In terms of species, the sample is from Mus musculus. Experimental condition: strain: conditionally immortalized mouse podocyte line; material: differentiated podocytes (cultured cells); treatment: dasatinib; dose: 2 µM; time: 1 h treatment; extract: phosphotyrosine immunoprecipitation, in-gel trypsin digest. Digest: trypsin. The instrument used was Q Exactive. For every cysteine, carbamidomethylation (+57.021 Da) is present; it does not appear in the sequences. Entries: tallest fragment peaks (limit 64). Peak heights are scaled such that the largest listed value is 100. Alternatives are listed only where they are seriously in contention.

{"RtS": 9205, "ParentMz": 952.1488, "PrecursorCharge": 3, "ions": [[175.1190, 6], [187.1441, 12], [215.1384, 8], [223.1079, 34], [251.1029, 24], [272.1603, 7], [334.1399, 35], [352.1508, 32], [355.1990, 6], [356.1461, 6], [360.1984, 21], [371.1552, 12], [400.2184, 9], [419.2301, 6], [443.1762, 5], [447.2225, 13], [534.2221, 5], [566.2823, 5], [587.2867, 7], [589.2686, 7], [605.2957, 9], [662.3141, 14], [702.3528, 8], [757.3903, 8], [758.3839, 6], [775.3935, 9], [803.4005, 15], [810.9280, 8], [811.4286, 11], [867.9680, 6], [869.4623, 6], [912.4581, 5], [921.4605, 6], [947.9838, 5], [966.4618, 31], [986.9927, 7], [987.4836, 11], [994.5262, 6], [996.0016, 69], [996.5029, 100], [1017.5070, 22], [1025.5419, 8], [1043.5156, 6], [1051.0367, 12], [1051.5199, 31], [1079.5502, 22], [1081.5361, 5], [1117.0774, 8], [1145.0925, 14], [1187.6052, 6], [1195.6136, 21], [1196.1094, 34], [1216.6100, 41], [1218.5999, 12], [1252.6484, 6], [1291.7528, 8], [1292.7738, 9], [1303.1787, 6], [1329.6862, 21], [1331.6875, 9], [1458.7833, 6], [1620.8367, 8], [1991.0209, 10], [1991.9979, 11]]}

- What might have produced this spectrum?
  SYTITGLQPGTDYKIHLYTLNDNAR
Confidence: very high, 99%

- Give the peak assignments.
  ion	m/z
y1+ +R	175.1190
y3+ +NA	360.1984
y5+ +ND	589.2686
y6+ +L	702.3528
y7+ +T	803.4005
y8+ +Y	966.4618
y9+ +L	1079.5502
y10+ +H	1216.6100
y11+ +I	1329.6862
y13+ +YK	1620.8367
y13++	810.9280
y17++	996.0016
y20++ +GLQ	1145.0925
y21++ +T	1195.6136
b2+ +SY	251.1029
b3+ +T	352.1508
b5+ +IT	566.2823
y17-H2O++	986.9927
y17-NH3++	987.4836
y18-H2O++	1051.0367
y18-NH3++	1051.5199
b3-H2O+	334.1399
b4-H2O+	447.2225
b6-H2O+	605.2957
a2+	223.1079
int(TI-CO)	187.1441
int(TI)	215.1384
int(ITG)	272.1603
int(PGTD)	371.1552
int(TGLQ)	400.2184
int(PGTDY)	534.2221
int(PGTDYK)	662.3141
y13++ iso1	811.4286
y17++ iso1	996.5029
y21++ iso1	1196.1094

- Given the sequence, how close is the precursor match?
  From the calculated m/z, 952.1505, an error of -1.8 ppm follows.

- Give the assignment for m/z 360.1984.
  You are looking at y3+ at m/z 360.1984, which corresponds to the last 3 residues (NAR), charge 1+.

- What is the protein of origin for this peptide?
  Fibronectin (Fn1, P11276), residues 1957 to 1981.